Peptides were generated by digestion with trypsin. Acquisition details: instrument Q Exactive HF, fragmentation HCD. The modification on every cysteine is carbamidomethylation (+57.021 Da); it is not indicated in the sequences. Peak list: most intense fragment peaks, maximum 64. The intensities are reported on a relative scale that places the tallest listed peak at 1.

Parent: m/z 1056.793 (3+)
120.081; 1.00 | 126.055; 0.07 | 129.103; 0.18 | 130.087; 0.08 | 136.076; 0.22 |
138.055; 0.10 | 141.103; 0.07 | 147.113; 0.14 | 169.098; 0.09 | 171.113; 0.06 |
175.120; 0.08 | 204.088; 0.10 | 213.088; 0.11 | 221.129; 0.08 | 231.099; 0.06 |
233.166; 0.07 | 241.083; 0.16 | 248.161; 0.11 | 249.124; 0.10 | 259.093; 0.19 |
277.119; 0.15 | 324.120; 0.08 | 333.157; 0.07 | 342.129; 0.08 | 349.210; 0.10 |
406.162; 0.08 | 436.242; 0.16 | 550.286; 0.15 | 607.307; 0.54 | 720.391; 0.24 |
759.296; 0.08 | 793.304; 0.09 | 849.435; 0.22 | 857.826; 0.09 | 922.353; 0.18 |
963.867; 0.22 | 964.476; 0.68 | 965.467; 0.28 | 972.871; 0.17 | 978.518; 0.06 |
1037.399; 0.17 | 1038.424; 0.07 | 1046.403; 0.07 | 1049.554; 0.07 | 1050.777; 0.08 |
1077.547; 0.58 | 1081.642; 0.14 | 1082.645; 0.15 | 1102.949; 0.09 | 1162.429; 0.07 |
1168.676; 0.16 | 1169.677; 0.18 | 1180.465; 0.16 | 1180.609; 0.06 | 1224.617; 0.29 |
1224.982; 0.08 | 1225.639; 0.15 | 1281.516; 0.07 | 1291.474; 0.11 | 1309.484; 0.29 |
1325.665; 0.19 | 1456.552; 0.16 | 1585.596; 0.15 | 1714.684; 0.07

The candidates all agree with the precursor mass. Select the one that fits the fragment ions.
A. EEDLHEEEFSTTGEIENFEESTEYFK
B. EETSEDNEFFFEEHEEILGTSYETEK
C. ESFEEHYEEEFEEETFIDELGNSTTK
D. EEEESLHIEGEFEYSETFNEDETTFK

C.

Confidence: near certain
Explained peaks: 120.081 is imm(F) | 129.103 is y1-H2O | 130.087 is y1-NH3 | 136.076 is imm(Y) | 147.113 is y1 | 171.113 is internal LG | 213.088 is internal ET-H2O | 221.129 is internal TF-CO | 231.099 is internal ET | 241.083 is internal EE-H2O | 248.161 is y2 | 249.124 is internal TF | 259.093 is internal EE | 277.119 is internal FE | 349.210 is y3 | 406.162 is internal FEE | 436.242 is y4 | 550.286 is y5 | 607.307 is y6 | 720.391 is y7 | 759.296 is b6 | 793.304 is b12(2+) | 849.435 is y8 | 857.826 is b13(2+) | 922.353 is b7 | 963.867 is b15-H2O(2+) | 972.871 is b15(2+) | 1037.399 is b16-H2O(2+) | 1046.403 is b16(2+) | 1050.777 is precursor-H2O(3+) | 1077.547 is y10 | 1102.949 is b17(2+) | 1162.429 is b9-H2O | 1224.617 is y11 | 1224.982 is b19(2+) | 1281.516 is b20(2+) | 1291.474 is b10-H2O | 1309.484 is b10 | 1325.665 is y12 | 1456.552 is b11 | 1585.596 is b12